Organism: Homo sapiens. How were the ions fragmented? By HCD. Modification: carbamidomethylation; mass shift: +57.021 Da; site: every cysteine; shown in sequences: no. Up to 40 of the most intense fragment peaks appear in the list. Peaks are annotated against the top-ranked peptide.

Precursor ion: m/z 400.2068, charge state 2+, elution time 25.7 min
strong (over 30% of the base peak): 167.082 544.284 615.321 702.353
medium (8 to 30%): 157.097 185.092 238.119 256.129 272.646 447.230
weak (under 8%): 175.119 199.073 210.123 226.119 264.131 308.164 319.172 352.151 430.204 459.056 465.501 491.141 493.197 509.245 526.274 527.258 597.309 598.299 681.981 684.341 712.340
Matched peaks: 175.119 (y1 +R); 319.172 (y3 +GS); 447.230 (y4 +Q); 544.284 (y5 +P); 272.646 (y5^2); 615.321 (y6 +A); 308.164 (y6^2); 702.353 (y7 +S); 185.092 (b2 +PS); 256.129 (b3 +A); 430.204 (y4-17); 526.274 (y5-18); 527.258 (y5-17); 264.131 (y5-17^2); 597.309 (y6-18); 598.299 (y6-17); 684.341 (y7-18); 167.082 (b2-18); 238.119 (b3-18); 157.097 (a2); 226.119 (int PQ)
Rank 1: PSAPQGSR 99%
PTMs: none | Elemental formula: C32H54N12O12 | Monoisotopic mass: 798.3984 Da | Matched intensity: 96% | Backbone bonds with an ion: 6 of 7 | Protein: Partner of Y14 and mago (PYM1, Q9BRP8) | Order not shown by the fragments: G6-S7